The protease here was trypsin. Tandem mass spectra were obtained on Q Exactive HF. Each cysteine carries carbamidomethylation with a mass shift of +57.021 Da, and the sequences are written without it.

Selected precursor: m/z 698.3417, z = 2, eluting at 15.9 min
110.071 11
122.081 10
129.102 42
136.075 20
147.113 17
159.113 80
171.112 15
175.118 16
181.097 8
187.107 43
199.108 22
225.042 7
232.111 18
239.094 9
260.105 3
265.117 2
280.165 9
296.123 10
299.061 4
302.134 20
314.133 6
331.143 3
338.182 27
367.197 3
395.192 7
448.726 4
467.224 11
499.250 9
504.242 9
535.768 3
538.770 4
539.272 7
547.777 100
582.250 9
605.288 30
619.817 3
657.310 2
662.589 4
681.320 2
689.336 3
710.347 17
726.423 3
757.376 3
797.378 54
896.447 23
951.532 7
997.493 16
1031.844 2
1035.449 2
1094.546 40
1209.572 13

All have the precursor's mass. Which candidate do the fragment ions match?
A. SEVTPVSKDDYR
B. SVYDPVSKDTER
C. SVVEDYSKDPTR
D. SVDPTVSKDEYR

Option: D; peptide: SVDPTVSKDEYR. Matched fragment ions of the b and y series: 2 for A, 4 for B, 4 for C and 16 for D.

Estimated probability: 99%
Peak labels:
mz,ion
136.08,Y immonium
159.11,a2
171.11,int PT-CO
175.12,y1
181.10,int PT-H2O
187.11,b2
199.11,int PT
296.12,int DPT-H2O
302.13,b3
314.13,int DPT
338.18,y2
448.73,y7++
467.22,y3
499.25,y8++
538.77,y9-H2O++
547.78,y9++
582.25,y4
605.29,y10++
689.34,p-H2O++
710.35,y5
797.38,y6
896.45,y7
997.49,y8
1094.55,y9
1209.57,y10